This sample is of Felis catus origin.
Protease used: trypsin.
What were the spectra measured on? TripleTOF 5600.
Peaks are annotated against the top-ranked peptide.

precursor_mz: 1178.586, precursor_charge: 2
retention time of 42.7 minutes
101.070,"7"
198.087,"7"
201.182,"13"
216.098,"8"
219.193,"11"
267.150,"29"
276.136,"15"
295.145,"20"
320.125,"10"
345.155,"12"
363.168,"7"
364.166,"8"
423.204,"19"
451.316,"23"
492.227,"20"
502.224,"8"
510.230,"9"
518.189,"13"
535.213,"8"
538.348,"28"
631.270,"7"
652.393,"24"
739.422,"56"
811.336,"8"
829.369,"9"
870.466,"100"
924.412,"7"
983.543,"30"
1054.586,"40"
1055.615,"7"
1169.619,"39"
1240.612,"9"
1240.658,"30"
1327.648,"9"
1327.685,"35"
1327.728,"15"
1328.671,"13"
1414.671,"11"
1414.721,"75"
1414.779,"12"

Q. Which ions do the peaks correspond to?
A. {"y1 +K[iTRAQ8plex]": 451.316, "y2 +S": 538.348, "y3 +N": 652.393, "y4 +S": 739.422, "y5 +M": 870.466, "y6 +I": 983.543, "y7 +A": 1054.586, "y8 +D": 1169.619, "y9 +A": 1240.658, "y10 +S": 1327.685, "y11 +S": 1414.721, "b2 +FF": 295.145, "b3 +Q": 423.204, "b4 +S": 510.230, "b4-18": 492.227, "b7-18": 811.336, "b8-18": 924.412, "a2": 267.150, "internal QS-18": 198.087, "internal QS": 216.098, "internal FQ": 276.136, "internal FGD": 320.125, "internal FQS-18": 345.155, "internal FQS": 363.168, "Imm-Q": 101.070}

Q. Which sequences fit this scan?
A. {"FFQSFGDLSSADAIMSNSK[iTRAQ8plex]": 0.99}

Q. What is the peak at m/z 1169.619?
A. The m/z 1169.619 peak is y8, meaning the last 8 residues (DAIMSNSK), charge 1+.